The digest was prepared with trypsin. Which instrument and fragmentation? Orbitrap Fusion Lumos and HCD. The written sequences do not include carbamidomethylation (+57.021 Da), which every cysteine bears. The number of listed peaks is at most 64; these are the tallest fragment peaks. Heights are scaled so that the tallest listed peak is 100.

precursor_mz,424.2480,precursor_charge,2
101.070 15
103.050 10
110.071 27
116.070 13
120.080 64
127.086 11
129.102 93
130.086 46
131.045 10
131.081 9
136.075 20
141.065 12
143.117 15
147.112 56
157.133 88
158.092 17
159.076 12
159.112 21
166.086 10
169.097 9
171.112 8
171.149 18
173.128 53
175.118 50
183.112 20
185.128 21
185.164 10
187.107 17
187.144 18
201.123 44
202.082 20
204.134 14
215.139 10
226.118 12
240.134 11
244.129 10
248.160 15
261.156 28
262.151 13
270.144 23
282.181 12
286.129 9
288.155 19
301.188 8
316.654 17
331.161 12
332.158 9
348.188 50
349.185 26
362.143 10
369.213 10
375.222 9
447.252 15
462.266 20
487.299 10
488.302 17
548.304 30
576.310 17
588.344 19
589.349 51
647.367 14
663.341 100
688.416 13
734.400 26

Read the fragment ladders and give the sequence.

Precursor (2+) at m/z 424.2480: neutral mass 846.481 Da.

y ions read from the C-terminal end; the starting point is water plus a proton (19.018):
y1 147.112: +128.094 = K
y2 261.156: +114.044 = N
y3 348.188: +87.032 = S
y4 447.252: +99.064 = V
y5 548.304: +101.052 = T
y6 647.367: +99.063 = V
y7 734.400: +87.033 = S
Delta mass, final y ion to intact peptide (MH+): 113.09 = L/I

Matched to ISVTVSNK, 846.481 Da calc. Telling L from I takes more than these masses.

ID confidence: firm
Fragment matches: 129.102 = y1-H2O+ | 130.086 = y1-NH3+ | 147.112 = y1+ | 173.128 = a2+ | 183.112 = b2-H2O+ | 201.123 = b2+ | 244.129 = y2-NH3+ | 261.156 = y2+ | 270.144 = internal SVT-H2O | 282.181 = b3-H2O+ | 288.155 = internal SVT | 331.161 = y3-NH3+ | 348.188 = y3+ | 447.252 = y4+ | 548.304 = y5+ | 647.367 = y6+ | 734.400 = y7+